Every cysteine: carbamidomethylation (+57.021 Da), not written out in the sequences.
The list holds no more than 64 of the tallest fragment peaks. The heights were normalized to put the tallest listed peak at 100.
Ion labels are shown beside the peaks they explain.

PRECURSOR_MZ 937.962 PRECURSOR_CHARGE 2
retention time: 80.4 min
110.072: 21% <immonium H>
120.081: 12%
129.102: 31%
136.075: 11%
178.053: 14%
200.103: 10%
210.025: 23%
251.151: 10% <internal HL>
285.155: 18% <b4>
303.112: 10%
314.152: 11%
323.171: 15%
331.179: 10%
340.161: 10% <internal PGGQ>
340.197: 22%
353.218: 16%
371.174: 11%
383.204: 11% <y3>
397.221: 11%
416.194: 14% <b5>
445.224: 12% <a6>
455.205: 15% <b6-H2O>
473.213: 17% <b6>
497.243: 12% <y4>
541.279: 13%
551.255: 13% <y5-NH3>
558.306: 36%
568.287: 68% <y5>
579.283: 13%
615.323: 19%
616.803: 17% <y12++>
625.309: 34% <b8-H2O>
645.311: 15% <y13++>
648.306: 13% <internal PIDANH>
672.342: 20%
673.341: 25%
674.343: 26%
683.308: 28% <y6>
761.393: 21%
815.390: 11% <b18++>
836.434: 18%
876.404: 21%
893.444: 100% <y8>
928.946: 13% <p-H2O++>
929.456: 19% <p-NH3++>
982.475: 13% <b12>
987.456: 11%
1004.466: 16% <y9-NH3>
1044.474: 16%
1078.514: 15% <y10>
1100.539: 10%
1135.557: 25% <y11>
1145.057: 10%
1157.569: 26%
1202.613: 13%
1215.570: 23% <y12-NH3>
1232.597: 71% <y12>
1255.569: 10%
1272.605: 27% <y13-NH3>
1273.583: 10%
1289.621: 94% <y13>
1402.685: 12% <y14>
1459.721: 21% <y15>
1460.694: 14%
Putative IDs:
1. GGIGMGLGPGGQPIDANHLN, probability 0.99
Mods: none | Elemental formula: C79H127N25O26S | Monoisotopic mass: 1873.9105 Da | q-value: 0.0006 | Protein: Heterogeneous nuclear ribonucleoprotein M (HNRNPM, P52272) | Position in protein: 302-321 | Protein's organism: Homo sapiens | Precursor neutral mass: 1873.909 Da | Termini: one end was not made by the enzyme | Residues the ladder does not order: G1-G4, G11-Q12, P13-I14, L19-N20

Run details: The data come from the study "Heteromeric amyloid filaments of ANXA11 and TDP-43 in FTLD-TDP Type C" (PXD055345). Organism(s): Homo sapiens. Proteolysis was carried out with chymotrypsin. Mass spectrometer Q Exactive Plus, fragmentation HCD.